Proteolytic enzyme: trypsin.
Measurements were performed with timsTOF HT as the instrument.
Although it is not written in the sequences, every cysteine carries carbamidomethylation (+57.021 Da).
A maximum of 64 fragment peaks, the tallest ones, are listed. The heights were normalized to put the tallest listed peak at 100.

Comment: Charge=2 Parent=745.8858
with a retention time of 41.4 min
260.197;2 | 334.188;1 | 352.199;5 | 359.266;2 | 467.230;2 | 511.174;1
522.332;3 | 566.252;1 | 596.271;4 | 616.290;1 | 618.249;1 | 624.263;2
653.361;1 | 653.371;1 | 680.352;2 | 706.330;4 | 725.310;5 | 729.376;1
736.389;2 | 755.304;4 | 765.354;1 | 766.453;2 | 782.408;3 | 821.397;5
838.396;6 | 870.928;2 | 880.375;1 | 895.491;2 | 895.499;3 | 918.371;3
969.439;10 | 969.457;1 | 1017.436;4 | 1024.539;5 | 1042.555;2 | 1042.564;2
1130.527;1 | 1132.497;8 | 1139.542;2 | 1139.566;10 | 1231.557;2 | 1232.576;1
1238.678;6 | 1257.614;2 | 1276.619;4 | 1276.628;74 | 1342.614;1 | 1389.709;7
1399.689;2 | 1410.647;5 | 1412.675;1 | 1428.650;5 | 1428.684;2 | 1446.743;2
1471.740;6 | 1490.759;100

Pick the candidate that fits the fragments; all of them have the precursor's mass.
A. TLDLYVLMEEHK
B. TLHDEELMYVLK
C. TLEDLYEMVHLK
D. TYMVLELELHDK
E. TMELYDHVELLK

Option B. How many b and y ions does each candidate match? 2 for A, 19 for B, 5 for C, 1 for D and 4 for E.

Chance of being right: 99%
Peaks accounted for:
- y2, 260.20
- y3, 359.27
- y4, 522.33
- y5, 653.37
- y6, 766.45
- y7, 895.50
- y8, 1024.54
- y9, 1139.57
- y10, 1276.63
- y11, 1389.71
- b3, 352.20
- b4, 467.23
- b5, 596.27
- b6, 725.31
- b7, 838.40
- b8, 969.44
- b9, 1132.50
- b10, 1231.56
- b10²⁺, 616.29
- b3-H2O, 334.19
- prec, 1490.76
Probable second peptide in the scan: VIHGGQHHESTTGSVNVPVFLTSTFAQK, 4+, precursor 745.39. Ions: b7 729.38, y7 782.41, y8 895.49, y9 1042.56, y11 1238.68